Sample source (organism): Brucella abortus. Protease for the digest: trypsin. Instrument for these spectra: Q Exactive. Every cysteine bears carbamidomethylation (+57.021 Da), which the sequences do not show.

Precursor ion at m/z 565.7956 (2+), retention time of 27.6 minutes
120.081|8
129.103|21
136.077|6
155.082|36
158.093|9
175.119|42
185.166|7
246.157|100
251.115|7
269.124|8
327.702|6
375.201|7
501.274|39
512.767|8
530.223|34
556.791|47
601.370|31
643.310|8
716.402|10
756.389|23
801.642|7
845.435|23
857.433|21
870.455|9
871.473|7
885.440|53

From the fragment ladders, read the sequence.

The precursor at m/z 565.7956 with charge 2+ has a neutral mass of 1129.577 Da.

y ladder (C-terminus first), start = water + proton (19.018):
y1 175.119: +156.101 = R
y2 246.157: +71.038 = A
y3 375.201: +129.044 = E
y5 601.370: +226.169 = maybe L/I + L/I
y6 716.402: +115.032 = D
y7 845.435: +129.033 = E
Last y ion to whole peptide (MH+): 285.15 = perhaps E + R, or V + W (order unknown)

b series, read from the N-terminus, beginning at a proton (1.007):
b? 530.223: +529.216 = residues left unassigned
b? 643.310: +113.087 = L/I
b? 756.389: +113.079 = L/I
b? 885.440: +129.051 = E
Gap between the last b ion and the whole peptide (MH+, less water): 227.13 = perhaps A + R, or L/I + N, or Q + V (order unknown)

These singly charged ions give only part of the sequence: [285.15]EDLLEAR. L = Leu or Ile.

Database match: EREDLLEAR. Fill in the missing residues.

The gap of 285.15 is ER, calculated 285.144.
The whole peptide comes to 1129.573 Da, against 1129.577 measured.

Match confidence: very high, 99%
Ions assigned: 158.093 y1-NH3, 175.119 y1, 246.157 y2, 269.124 b2-NH3, 375.201 y3, 501.274 y8(2+), 530.223 b4, 556.791 precursor-H2O(2+), 601.370 y5, 643.310 b5, 716.402 y6, 756.389 b6, 845.435 y7, 885.440 b7